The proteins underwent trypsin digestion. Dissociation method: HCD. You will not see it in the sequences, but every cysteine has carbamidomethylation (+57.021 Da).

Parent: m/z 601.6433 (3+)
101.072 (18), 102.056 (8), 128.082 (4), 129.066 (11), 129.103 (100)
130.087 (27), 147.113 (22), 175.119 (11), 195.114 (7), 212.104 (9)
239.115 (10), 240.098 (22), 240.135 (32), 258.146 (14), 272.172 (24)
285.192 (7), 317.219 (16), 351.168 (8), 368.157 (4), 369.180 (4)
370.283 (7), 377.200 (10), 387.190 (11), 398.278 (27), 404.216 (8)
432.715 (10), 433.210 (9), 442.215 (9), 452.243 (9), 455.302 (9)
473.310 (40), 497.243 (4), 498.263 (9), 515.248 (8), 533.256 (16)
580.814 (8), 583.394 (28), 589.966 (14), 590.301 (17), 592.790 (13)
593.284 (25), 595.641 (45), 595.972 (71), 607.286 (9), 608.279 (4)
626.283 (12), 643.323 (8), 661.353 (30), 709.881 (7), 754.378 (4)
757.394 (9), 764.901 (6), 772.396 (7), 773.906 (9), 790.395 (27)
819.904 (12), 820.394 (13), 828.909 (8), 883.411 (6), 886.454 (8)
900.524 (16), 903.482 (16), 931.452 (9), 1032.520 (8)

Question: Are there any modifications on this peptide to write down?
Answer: Nope.

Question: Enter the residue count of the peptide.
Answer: The peptide is 14 residues long.

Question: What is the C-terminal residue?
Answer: K = lysine.

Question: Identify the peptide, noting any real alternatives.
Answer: QQEKEKELEKEQEK
Probability: 99%

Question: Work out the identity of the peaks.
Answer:
* 101.07 = a1
* 102.06 = imm E
* 129.10 = y1-H2O
* 130.09 = y1-NH3
* 147.11 = y1
* 239.12 = b2-H2O
* 240.10 = b2-NH3
* 258.15 = y2-H2O
* 368.16 = b3-H2O
* 377.20 = b6-H2O++
* 387.19 = y3-NH3
* 404.22 = y3
* 442.22 = b7-NH3++
* 452.24 = y7++
* 497.24 = b4-NH3
* 498.26 = b8-H2O++
* 515.25 = y4-H2O
* 533.26 = y4
* 580.81 = y9++
* 595.64 = prec-H2O+++
* 595.97 = prec-NH3+++
* 626.28 = b5-NH3
* 661.35 = y5
* 754.38 = b6-NH3
* 764.90 = y12-H2O++
* 773.91 = y12++
* 790.40 = y6
* 819.90 = b13-H2O++
* 820.39 = b13-NH3++
* 828.91 = b13++
* 883.41 = b7-NH3
* 886.45 = y7-NH3
* 903.48 = y7
* 1032.52 = y8

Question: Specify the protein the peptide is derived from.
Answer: Protein PRRC2C (PRRC2C, Q9Y520), residues 538 to 551.

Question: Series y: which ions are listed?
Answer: y1, y3, y4, y5, y6, y7, y8, y9 and y12.

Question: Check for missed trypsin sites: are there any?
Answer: 3 found, after K4, K6 and K10.

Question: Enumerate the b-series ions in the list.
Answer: b13.